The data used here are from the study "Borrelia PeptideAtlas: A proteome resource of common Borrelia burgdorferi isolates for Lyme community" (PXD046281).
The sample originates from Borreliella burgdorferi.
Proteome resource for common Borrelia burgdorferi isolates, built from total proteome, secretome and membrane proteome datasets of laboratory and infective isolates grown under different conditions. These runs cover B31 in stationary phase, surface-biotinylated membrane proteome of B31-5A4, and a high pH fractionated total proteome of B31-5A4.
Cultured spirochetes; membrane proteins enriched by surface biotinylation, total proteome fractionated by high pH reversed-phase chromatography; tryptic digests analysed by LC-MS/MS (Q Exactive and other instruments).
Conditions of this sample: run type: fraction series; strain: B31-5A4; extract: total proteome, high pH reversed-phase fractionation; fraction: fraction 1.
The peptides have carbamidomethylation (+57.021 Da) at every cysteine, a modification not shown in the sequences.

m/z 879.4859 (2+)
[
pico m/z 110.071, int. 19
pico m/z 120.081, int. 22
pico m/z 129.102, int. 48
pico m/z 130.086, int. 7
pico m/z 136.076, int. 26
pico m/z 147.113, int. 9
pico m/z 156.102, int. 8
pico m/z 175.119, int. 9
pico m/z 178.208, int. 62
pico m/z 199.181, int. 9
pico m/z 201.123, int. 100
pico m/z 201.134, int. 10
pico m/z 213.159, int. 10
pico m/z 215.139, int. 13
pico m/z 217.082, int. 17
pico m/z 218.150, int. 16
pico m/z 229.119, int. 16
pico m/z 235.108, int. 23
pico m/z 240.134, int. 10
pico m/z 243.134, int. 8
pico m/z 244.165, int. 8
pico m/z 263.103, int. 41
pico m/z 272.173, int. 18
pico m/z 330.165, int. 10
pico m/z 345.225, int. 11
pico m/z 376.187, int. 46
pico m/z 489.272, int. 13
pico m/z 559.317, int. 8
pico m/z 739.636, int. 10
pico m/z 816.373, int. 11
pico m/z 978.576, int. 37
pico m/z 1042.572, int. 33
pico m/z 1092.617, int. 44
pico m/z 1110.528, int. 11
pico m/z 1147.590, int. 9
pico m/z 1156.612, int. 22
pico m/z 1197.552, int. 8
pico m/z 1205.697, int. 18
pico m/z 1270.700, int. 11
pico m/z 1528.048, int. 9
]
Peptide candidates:
#1 DFLLLNPQM[Oxidation]IVSVPR | 0.99
Modifications: oxidation on M9
Share of listed intensity explained: 40%
Backbone bonds with an ion: 7 of 14
Neutral mass: 1756.957 Da
Annotation:
* 175.12 = y1
* 272.17 = y2
* 1042.57 = y9
* 1156.61 = y10
* 263.10 = b2
* 376.19 = b3
* 489.27 = b4
* 978.58 = y9-CH4SO
* 1092.62 = y10-CH4SO
* 1205.70 = y11-CH4SO
* 235.11 = a2
* 120.08 = imm F